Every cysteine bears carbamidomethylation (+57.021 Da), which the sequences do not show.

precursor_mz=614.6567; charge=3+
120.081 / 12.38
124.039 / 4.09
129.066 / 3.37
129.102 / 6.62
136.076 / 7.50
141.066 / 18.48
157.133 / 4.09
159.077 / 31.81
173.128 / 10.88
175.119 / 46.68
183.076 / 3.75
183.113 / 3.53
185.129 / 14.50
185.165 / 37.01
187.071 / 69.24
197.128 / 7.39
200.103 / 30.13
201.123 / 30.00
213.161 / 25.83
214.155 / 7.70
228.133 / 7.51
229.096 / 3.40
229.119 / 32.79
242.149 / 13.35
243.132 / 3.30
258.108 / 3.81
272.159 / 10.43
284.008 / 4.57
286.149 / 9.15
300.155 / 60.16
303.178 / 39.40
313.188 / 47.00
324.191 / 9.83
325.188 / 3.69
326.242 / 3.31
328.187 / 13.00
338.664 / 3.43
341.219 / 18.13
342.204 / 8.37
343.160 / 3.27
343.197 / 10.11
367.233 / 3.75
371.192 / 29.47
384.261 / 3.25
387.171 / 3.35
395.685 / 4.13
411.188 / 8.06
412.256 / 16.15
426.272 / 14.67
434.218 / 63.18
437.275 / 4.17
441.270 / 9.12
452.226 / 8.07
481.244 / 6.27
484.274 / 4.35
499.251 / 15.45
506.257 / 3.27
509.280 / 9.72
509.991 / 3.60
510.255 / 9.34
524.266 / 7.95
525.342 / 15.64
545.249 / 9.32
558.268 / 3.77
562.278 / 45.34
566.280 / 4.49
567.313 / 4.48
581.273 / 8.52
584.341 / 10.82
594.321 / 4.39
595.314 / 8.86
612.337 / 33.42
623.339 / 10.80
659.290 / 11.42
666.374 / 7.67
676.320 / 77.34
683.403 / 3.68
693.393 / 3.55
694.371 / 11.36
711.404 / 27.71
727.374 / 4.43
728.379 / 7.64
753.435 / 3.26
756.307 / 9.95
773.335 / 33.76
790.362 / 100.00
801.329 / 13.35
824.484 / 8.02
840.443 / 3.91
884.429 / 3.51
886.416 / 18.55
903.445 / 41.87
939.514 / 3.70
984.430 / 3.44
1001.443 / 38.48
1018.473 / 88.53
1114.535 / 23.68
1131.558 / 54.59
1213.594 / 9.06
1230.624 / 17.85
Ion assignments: 175.12 [y1], 303.18 [y2], 434.22 [y3], 562.28 [y4], 676.32 [y5], 338.66 [y5++], 790.36 [y6], 395.69 [y6++], 903.45 [y7], 452.23 [y7++], 1018.47 [y8], 1131.56 [y9], 566.28 [y9++], 1230.62 [y10], 187.07 [b2], 300.16 [b3], 371.19 [b4], 499.25 [b5], 612.34 [b6], 711.40 [b7], 824.48 [b8], 939.51 [b9], 286.15 [y2-NH3], 545.25 [y4-NH3], 659.29 [y5-NH3], 773.34 [y6-NH3], 387.17 [y6-NH3++], 886.42 [y7-NH3], 1001.44 [y8-NH3], 1114.54 [y9-NH3], 1213.59 [y10-NH3], 481.24 [b5-H2O], 594.32 [b6-H2O], 595.31 [b6-NH3], 693.39 [b7-H2O], 694.37 [b7-NH3], 159.08 [a2], 272.16 [a3], 343.20 [a4], 584.34 [a6], 157.13 [internal LA-CO], 185.13 [internal LA], 185.17 [internal LV-CO], 200.10 [internal AQ], 201.12 [internal ID-CO], 213.16 [internal LV], 214.16 [internal QL-CO], 228.13 [internal LN], 229.12 [internal ID], 242.15 [internal QL], 243.13 [internal EL], 313.19 [internal LAQ], 326.24 [internal LVI], 328.19 [internal VID], 341.22 [internal QLV], 342.20 [internal IDL], 343.16 [internal DLN], 412.26 [internal AQLV], 426.27 [internal LAQL], 441.27 [internal LVID]
Suggested sequence: GELAQLVIDLNNQMQR (99%)
PTMs: none; Error: +0.9 ppm; Source protein: Autophagy-related protein 16-1 (ATG16L1, Q676U5); Taxon: Homo sapiens; Neutral mass: 1840.948 Da

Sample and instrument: Material from Homo sapiens was analysed. enzyme=trypsin. Frag. method: HCD.